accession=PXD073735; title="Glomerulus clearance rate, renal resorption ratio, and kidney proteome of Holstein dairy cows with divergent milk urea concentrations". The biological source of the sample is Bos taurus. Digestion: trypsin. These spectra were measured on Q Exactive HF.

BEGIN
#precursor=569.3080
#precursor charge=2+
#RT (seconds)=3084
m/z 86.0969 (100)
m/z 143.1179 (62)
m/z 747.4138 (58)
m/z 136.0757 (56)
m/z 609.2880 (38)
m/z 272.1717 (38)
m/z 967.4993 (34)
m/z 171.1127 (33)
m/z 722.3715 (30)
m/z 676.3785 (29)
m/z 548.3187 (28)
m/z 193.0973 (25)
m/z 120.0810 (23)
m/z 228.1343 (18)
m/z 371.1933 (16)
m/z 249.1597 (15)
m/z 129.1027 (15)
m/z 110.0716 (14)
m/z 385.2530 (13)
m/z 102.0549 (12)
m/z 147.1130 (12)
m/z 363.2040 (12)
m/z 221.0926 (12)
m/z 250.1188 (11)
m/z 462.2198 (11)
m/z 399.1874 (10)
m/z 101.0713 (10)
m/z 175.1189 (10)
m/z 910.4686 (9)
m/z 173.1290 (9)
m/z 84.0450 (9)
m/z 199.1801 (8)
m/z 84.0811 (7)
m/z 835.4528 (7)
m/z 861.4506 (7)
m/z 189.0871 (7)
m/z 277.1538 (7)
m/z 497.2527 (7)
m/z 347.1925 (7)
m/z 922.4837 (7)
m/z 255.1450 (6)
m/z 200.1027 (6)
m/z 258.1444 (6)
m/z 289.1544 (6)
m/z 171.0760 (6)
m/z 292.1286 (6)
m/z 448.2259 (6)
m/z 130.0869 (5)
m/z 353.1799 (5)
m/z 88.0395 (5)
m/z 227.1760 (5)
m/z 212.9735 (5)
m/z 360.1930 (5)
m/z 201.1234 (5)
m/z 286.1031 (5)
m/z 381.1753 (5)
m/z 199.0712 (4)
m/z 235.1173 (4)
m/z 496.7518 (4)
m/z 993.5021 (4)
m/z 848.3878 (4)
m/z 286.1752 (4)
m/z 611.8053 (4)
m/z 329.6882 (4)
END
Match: GLGYAQYLPR
P(correct): 0.99
PTMs: none
Matched intensity: 60%
Bond coverage: 8 of 9
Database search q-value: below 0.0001
Protein match: Mitochondrial inner membrane m-AAA protease component AFG3L2 (AFG3L2, Q2KJI7)
Location: 603-612
Order not fixed by the main ion series: G1-L2
Annotation: imm. Q-NH3 (84.05), imm. L/I (86.10), imm. Q (101.07), imm. Y (136.08), a2 (143.12), b2 (171.11), y1 (175.12), internal-GY-CO (193.10), internal-AQ (200.10), internal-GY (221.09), b3 (228.13), internal-YL-CO (249.16), y2-NH3 (255.15), y2 (272.17), internal-YL (277.15), internal-QY (292.13), y3 (385.25), y4 (548.32), y5 (676.38), y6 (747.41), y8 (967.50)
Looks chimeric with: ESSLLFDAEK/2 at m/z 569.78, with y1 (147.11), y3 (347.19), y4 (462.22), y5 (609.29), y6 (722.37), y7 (835.45), y8 (922.48)